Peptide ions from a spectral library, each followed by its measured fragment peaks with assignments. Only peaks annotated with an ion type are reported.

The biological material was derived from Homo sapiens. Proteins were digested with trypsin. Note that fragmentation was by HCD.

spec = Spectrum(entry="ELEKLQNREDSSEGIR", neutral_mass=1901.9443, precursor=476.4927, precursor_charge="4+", ions={345.224: (100.0, "y3"), 474.268: (40.4, "y4"), 619.312: (34.4, "b10-H2O++"), 175.119: (31.2, "y1"), 102.055: (30.1, "a1"), 456.256: (19.1, "y4-H2O"), 215.139: (13.4, "a2"), 662.831: (12.4, "b11-H2O++"), 702.347: (12.1, "y12++"), 561.298: (11.4, "y5"), 581.777: (11.1, "y10++"), 225.123: (10.3, "b2-H2O"), 645.809: (9.5, "y11++"), 511.271: (8.0, "y13+++"), 706.349: (7.9, "b12-H2O++"), 288.203: (7.3, "y2")})
Match probability: 99%

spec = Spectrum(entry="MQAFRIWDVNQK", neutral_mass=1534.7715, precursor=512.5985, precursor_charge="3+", ions={104.053: (100.0, "M immonium"), 638.844: (58.1, "y10++"), 120.081: (36.9, "F immonium"), 129.102: (31.7, "y1-H2O"), 694.360: (30.9, "y11-NH3++"), 258.146: (26.7, "y2-NH3"), 702.874: (24.1, "y11++"), 488.284: (21.2, "y4"), 147.113: (20.8, "y1"), 389.215: (20.2, "y3"), 260.107: (17.5, "b2"), 130.087: (17.4, "y1-NH3"), 101.072: (16.5, "Q immonium"), 243.080: (13.9, "b2-NH3"), 159.092: (13.5, "W immonium")})
Match probability: 99%